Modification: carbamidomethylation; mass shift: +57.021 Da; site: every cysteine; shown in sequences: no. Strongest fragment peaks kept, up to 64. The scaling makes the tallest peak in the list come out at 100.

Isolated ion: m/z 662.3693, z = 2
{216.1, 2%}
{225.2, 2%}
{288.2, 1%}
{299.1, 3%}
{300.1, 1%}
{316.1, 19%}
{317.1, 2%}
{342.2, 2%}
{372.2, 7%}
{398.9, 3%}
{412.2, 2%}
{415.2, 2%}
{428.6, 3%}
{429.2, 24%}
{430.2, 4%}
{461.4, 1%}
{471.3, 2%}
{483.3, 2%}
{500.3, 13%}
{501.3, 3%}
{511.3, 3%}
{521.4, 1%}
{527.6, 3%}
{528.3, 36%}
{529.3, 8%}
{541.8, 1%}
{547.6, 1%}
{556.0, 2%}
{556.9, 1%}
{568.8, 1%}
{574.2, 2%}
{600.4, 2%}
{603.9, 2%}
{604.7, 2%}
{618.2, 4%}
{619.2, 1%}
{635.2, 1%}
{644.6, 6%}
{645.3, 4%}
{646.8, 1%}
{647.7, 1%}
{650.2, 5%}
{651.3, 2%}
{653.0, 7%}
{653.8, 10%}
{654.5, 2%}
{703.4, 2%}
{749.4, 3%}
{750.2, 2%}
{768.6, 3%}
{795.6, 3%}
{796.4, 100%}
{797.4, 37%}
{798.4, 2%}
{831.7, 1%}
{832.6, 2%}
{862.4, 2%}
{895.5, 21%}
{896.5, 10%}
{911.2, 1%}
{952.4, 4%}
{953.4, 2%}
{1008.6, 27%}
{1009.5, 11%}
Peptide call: WEIVPVEVPGAK
Confidence: 0.99
PTMs: none
Formula: C63H98N14O17
Calculated monoisotopic mass: 1322.7234 Da
Explained intensity: 75%
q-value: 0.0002
From protein: Acetyl-CoA C-acetyltransferase (KP509_21G051500, A0A8T2SBC1)
Position in protein: 207-218
Order not shown by the fragments: W1-E2, P5-V8, P9-K12
Peak annotations: [(372.2, "y4+"), (796.4, "y8+"), (398.9, "y8++"), (895.5, "y9+"), (1008.6, "y10+"), (316.1, "b2+"), (429.2, "b3+"), (528.3, "b4+"), (952.4, "b8+"), (299.1, "b2-NH3+"), (412.2, "b3-NH3+"), (500.3, "a4+"), (430.2, "b3+ isotope"), (529.3, "b4+ isotope"), (797.4, "y8+ isotope"), (896.5, "y9+ isotope"), (953.4, "b8+ isotope"), (1009.5, "y10+ isotope")]

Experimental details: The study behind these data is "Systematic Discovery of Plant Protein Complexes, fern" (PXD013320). Sample organism: Ceratopteris richardii. Experimental condition: run type: fraction series; material: frond extract; extract: native extract, size exclusion chromatography. The digesting enzyme was trypsin. The mass spectrometer was Orbitrap Fusion. The fragment scans are low resolution (about ±0.5 m/z).